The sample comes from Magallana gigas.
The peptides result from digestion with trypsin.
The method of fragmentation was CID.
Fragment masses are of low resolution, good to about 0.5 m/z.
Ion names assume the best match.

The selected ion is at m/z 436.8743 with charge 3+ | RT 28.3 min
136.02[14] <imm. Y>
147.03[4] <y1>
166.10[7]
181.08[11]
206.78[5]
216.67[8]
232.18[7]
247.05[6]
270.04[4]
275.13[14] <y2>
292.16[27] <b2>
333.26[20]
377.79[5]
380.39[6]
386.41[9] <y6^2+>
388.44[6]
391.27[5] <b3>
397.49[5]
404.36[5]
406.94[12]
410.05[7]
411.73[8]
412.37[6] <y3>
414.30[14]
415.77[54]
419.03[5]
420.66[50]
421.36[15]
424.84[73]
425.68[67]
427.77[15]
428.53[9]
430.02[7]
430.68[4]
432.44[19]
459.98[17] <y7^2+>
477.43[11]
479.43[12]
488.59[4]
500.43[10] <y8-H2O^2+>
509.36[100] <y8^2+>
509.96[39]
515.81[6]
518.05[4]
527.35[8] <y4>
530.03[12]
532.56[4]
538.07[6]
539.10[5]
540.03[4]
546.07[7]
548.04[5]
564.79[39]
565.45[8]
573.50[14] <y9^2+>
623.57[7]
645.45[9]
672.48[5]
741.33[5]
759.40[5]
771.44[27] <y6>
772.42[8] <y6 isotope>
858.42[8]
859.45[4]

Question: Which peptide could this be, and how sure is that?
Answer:
- YQVM(+15.99)PFDHQK (very high, 99%)